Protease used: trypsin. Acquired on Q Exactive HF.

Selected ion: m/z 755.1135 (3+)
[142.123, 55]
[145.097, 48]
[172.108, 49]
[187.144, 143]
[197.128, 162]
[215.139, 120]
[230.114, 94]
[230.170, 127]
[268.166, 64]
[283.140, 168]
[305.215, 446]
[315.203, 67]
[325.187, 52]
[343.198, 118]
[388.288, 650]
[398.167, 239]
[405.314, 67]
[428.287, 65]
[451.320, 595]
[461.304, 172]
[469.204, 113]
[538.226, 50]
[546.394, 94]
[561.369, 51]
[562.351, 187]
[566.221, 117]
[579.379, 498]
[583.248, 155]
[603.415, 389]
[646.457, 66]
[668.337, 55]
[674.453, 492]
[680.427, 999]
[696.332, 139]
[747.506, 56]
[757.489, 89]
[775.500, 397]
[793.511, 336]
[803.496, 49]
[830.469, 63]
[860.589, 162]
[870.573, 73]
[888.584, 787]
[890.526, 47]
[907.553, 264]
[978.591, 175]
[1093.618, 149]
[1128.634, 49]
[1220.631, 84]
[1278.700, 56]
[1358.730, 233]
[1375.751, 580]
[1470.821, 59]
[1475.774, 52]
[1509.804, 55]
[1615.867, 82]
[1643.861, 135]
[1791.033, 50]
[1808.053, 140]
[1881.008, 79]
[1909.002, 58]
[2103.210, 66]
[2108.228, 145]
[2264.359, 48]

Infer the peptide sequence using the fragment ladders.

Precursor m/z 755.1135, charge 3+, neutral mass 2262.319 Da.

y ions read from the C-terminal end; the starting point is water plus a proton (19.018):
y1 451.320: +432.302 = K(+304.21)
y2 579.379: +128.059 = Q
y3 680.427: +101.048 = T
y4 793.511: +113.084 = L/I
y5 907.553: +114.042 = N
y6 978.591: +71.038 = A
y7 1093.618: +115.027 = D
y9 1278.700: +185.082 = a gap that could be A + N, or G + Q
y10 1375.751: +97.051 = P
y11 1808.053: +432.302 = K(+304.21)
MH+ minus the last y ion: 455.27 = a stretch of undetermined residues

Take a proton (1.007) as the start and read the b series from the N-terminus:
b2 215.139: +214.132 = a gap that could be L/I + T
b? 343.198: +128.059 = a gap that could be Q, or A + G
b? 888.584: +545.386 = a gap that could be K(+304.21) + L/I
b? 1470.821: +582.237 = a stretch of undetermined residues

b 343.198 plus y 1808.053 differs from the neutral mass plus two protons by 113.08 = L/I

The steps fix [gap 214.132][gap 128.059]LK(tmtpro)P[gap 185.082]DANLTQK(tmtpro), where a mass stands for residues that they leave open. Mass does not tell L from I, so L stands for either.

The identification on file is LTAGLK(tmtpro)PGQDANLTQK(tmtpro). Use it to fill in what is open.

LT accounts for the 214.132 gap (calc. 214.132).
AG accounts for the 128.059 gap (calc. 128.059).
GQ accounts for the 185.082 gap (calc. 185.080).
The peptide's calculated mass is 2262.319 Da.

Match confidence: very high
Peak labels: y1 at 451.320 | y2 at 579.379 | y3 at 680.427 | y4 at 793.511 | y5 at 907.553 | y6 at 978.591 | y7 at 1093.618 | y9 at 1278.700 | y10 at 1375.751 | y11 at 1808.053 | b2 at 215.139 | b4 at 343.198 | b6 at 888.584 | b12 at 1470.821 | y2-H2O at 561.369 | y2-NH3 at 562.351 | y4-H2O at 775.500 | y5-NH3 at 890.526 | y10-NH3 at 1358.730 | y11-NH3 at 1791.033 | b2-H2O at 197.128 | b3-H2O at 268.166 | b4-H2O at 325.187 | b6-H2O at 870.573 | a2 at 187.144 | a4 at 315.203 | a6 at 860.589 | int(TQ) at 230.114 | int(PGQ) at 283.140 | int(PGQD) at 398.167 | int(PGQDA) at 469.204 | int(LK(tmtpro)) at 546.394 | int(PGQDAN) at 583.248 | int(GLK(tmtpro)) at 603.415 | int(AGLK(tmtpro)) at 674.453 | tag ion at 305.215